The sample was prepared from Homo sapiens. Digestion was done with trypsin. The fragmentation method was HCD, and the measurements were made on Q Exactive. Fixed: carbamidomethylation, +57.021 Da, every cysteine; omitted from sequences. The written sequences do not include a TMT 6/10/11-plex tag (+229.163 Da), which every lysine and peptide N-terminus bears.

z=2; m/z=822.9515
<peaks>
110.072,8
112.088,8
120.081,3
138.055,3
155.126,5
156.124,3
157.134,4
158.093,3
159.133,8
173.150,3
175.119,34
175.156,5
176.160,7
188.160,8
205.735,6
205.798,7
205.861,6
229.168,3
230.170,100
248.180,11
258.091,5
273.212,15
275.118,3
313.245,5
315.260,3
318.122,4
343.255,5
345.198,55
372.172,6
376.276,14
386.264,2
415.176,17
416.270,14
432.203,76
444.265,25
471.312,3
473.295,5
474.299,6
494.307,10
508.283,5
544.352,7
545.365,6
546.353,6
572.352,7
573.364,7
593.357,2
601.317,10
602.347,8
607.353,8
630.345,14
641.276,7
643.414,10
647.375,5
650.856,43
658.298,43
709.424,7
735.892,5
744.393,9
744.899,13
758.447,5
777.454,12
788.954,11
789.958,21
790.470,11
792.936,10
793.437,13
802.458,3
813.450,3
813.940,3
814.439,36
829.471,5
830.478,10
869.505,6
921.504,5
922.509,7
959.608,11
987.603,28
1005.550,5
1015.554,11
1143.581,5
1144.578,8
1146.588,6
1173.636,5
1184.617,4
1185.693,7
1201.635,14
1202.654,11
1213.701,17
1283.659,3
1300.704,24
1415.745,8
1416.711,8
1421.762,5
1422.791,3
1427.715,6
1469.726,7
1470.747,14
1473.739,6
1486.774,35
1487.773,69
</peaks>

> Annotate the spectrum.
y1 +R at 175.12, y3 +PC at 432.20, y5 +PE at 658.30, y6 +K at 1015.55, y6^2 at 508.28, y7 +W at 1201.64, y7^2 at 601.32, y8 +V at 1300.70, y8^2 at 650.86, b1 +D at 345.20, b2 +V at 444.27, b3 +W at 630.35, b4 +K at 987.60, b4^2 at 494.31, b6 +PE at 1213.70, b6^2 at 607.35, b8^2 +PC at 735.89, y1-NH3 at 158.09, y2-NH3 at 318.12, y3-NH3 at 415.18, y5-NH3 at 641.28, y7-NH3 at 1184.62, a2 at 416.27, a3 at 602.35, a4 at 959.61, precursor-H2O^2 at 813.94, precursor-NH3^2 at 814.44, int(PC) at 258.09, int(VWK) at 643.41, imm. R-NH3 at 112.09, tag ion at 230.17

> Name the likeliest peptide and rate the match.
{"DVWKPEPCR": "confident"}

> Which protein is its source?
Collagen alpha-1(II) chain (COL2A1, P02458), residues 45 to 53 (not unique: other genes encoding it, 1).

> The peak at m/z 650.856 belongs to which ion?
The peak at m/z 650.856 is assigned to y8^2, which represents the last 8 residues (VWKPEPCR), charge 2+.